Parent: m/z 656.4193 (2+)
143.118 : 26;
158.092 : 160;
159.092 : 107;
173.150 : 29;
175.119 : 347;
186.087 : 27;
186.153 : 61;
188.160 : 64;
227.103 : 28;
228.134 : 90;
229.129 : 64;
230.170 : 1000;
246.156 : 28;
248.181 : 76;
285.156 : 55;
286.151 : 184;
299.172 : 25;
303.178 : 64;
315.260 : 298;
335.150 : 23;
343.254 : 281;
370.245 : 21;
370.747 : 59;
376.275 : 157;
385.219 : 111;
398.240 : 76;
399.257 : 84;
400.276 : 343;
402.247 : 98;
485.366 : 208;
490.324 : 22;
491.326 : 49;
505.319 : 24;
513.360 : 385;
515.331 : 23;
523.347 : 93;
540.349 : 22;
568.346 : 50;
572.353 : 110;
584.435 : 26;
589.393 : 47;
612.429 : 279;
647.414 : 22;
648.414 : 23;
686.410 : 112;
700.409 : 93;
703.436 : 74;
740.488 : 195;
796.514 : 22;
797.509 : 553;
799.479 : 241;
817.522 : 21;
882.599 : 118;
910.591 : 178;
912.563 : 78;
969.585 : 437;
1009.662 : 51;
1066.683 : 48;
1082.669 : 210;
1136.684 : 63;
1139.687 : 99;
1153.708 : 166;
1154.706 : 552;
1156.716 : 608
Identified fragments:
y1 +R 175.119
y2 +A 246.156
y3 +G 303.178
y4 +V 402.247
y5 +I 515.331
y6 +G 572.353
y7 +Q 700.409
y8 +V 799.479
y9 +I 912.563
y10 +G 969.585
b1 +[TMT6plex]-L 343.254
b2 +G 400.276
b3 +I 513.360
b4 +V 612.429
b5 +Q 740.488
b6 +G 797.509
b7 +I 910.591
b8 +V 1009.662
b9 +G 1066.683
y1-NH3 158.092
y2-NH3 229.129
y3-NH3 286.151
y4-NH3 385.219
a1 315.260
a3 485.366
a4 584.435
a7 882.599
precursor-H2O²⁺ 647.414
internal-QG 186.087
internal-VQ 228.134
internal-VQG 285.156
internal-QGI 299.172
internal-GIVQ 398.240
whole tag 230.170
ID: [TMT6plex]-LGIVQGIVGAR (confidence 99%)
Mods: a TMT 6/10/11-plex tag on the N-terminus
Molecular formula: C56[13C]4H107N16[15N]O15
Calculated monoisotopic mass: 1310.8237 Da
From protein: Laminin subunit beta-2 (LAMB2, P55268)
Position in protein: 1238-1248
Precursor neutral mass: 1310.824 Da

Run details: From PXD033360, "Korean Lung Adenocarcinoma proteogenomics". The sample is from Homo sapiens. Experimental condition: material: lung tissue; clinical group: never-smoker lung adenocarcinoma without EGFR or ALK alteration; extract: tryptic peptides, high-pH reversed-phase fraction, global proteome; fraction: 6. The proteins underwent trypsin digestion. The instrument was Q Exactive, and the fragmentation method was HCD.